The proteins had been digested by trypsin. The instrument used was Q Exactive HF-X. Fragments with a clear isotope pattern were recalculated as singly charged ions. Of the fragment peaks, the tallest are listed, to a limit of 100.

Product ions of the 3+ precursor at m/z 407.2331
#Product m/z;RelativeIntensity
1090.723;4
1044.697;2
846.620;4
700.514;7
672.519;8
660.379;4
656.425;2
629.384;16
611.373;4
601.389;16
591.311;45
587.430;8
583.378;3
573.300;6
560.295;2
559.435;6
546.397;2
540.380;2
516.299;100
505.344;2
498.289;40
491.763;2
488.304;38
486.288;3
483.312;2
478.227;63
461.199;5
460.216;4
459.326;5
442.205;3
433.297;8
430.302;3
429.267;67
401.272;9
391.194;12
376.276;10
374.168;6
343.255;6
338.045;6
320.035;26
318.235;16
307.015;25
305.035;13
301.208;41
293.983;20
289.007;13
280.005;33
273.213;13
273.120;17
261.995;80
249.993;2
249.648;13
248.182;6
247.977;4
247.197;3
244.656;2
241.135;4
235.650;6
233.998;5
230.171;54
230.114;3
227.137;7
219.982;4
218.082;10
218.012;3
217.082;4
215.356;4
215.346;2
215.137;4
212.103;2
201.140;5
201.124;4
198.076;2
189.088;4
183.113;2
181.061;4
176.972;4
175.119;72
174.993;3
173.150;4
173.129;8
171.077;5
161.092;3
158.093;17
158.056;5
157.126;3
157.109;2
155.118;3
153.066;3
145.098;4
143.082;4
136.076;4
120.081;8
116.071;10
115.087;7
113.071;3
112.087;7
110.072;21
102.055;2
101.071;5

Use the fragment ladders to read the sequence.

With a charge of 3+, the precursor at m/z 407.2331 amounts to 1218.677 Da as a neutral molecule.

y ions, from the C-terminus, starting at water plus a proton (19.018):
y1 175.119: +156.101 = R
y3 391.194: +216.075 = a gap consistent with D + T, or E + S
y4 478.227: +87.033 = S
y5 591.311: +113.084 = L/I
Gap from the last y ion to MH+: 628.37 = a gap (residues unknown)

b ions read from the N-terminal end; the starting point is a proton (1.007):
b1 301.208: +300.201 = A with the terminal +229.16
b2 429.267: +128.059 = Q
b3 516.299: +87.032 = S
b4 629.384: +113.085 = L/I

Result: [TMT6plex]-AQSLLS[216.075]R, incomplete where a mass is shown. L stands for leucine or isoleucine, which have the same mass.

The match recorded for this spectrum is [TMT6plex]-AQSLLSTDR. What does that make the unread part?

The gap of 216.075 is TD, calculated 216.075.
The whole peptide comes to 1218.677 Da, against 1218.677 measured.

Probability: 99%
Labelled peaks:
- 101.071: imm. Q
- 112.087: imm. R-NH3
- 157.109: y1-H2O
- 158.093: y1-NH3
- 161.092: internal ST-CO
- 171.077: internal ST-H2O
- 173.129: internal SL-CO
- 175.119: y1
- 183.113: internal SL-H2O
- 189.088: internal ST
- 201.124: internal SL
- 217.082: internal TD
- 230.171: whole tag
- 273.120: y2-NH3
- 273.213: a1
- 301.208: b1
- 374.168: y3-NH3
- 391.194: y3
- 401.272: a2
- 429.267: b2
- 460.216: y4-H2O
- 461.199: y4-NH3
- 478.227: y4
- 488.304: a3
- 498.289: b3-H2O
- 516.299: b3
- 573.300: y5-H2O
- 591.311: y5
- 601.389: a4
- 611.373: b4-H2O
- 629.384: b4